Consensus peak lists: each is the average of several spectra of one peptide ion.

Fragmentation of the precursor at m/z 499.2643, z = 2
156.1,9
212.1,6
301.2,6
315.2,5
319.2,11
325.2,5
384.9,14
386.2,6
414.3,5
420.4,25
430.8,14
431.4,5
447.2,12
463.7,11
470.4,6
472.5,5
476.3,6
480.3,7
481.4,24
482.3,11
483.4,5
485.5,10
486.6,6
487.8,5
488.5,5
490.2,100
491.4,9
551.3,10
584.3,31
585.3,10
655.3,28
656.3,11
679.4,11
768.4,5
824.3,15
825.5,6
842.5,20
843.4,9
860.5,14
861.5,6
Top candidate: ASALAHKYH, 99%
Chemical formula: C45H68N14O12
Fragment ions: 156.1 (y1), 212.1 (b3-H2O), 301.2 (y2-H2O), 315.2 (a4), 319.2 (y2), 325.2 (b4-H2O), 384.9 (y6++), 386.2 (a5), 414.3 (b5), 420.4 (y7++), 447.2 (y3), 463.7 (y8++), 490.2 (prec-H2O++), 551.3 (b6), 584.3 (y4), 585.3 (y4 M+1), 655.3 (y5), 656.3 (y5 M+1), 679.4 (b7), 768.4 (y6), 842.5 (b8), 843.4 (b8 M+1)

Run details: Organism of origin: Rattus norvegicus. Fragment ions were generated by CID. Fragment tolerance: 0.5 m/z.